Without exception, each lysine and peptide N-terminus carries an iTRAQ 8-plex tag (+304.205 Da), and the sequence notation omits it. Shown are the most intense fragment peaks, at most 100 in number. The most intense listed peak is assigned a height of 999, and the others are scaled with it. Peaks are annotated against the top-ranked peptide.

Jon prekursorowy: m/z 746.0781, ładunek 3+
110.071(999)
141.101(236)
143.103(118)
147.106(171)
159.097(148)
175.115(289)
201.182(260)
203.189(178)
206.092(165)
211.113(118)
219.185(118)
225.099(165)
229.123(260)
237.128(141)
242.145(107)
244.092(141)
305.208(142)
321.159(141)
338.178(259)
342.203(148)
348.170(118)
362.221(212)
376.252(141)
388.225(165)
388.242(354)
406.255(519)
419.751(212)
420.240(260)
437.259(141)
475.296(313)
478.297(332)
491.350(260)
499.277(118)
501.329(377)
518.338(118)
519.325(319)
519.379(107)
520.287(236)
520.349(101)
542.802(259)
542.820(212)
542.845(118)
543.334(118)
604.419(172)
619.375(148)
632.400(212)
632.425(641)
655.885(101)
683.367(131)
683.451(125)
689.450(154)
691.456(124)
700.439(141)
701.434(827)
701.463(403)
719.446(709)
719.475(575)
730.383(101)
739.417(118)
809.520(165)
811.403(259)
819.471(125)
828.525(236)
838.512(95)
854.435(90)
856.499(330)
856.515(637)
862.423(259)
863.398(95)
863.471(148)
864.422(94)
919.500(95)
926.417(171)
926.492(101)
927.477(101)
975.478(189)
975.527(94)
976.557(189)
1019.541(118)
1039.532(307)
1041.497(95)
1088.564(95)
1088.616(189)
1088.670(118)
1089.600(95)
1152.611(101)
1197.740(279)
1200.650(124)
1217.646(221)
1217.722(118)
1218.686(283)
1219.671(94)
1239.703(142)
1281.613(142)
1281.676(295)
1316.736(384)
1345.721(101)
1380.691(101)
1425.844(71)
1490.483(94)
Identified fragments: y1 +R 175.115, y2 +Y 338.178, y3 +V 437.259, y5 +VM[Oxidation] 683.367, y6 +Q 811.403, y7 +D 926.417, y8 +I 1039.532, y9 +L 1152.611, y10 +E 1281.676, y11 +V 1380.691, b1 +T 406.255, b2 +L 519.325, b3 +L 632.425, b4 +S 719.446, b5 +H 856.515, b6^2 +V 478.297, b7^2 +E 542.820, b8 +L 1197.740, b9^2 +I 655.885, b10 +D 1425.844, y2-NH3 321.159, y3-NH3 420.240, y4-CH4SO 520.287, y8-CH4SO 975.527, y9-CH4SO 1088.616, y10-CH4SO 1217.646, b2-H2O 501.329, b4-H2O 701.463, b5-H2O 838.512, b5-H2O^2 419.751, a2 491.350, a3 604.419, a4 691.456, a5 828.525, int SH 225.099, int DQ 244.092, int VEL 342.203, imm(H) 110.071, tag ion 305.208
Shortlist: {"TLLSHVELIDQVM[Oxidation]VYR": "99%"}
Mods: oxidation on M13; Elemental formula: C93[13C]7H166N25[15N]O29S; Calculated mass: 2235.2240 Da; Explained intensity: 50%; Bond coverage: 14 of 15; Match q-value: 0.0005; Protein: DNA-directed RNA polymerase subunit Rpo10 (rpo10, A0A097QTK2)

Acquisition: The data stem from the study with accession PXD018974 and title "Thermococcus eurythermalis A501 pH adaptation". Sample source (organism): Thermococcus eurythermalis. The enzyme used for digestion was trypsin. Mass spectrometer: TripleTOF 5600.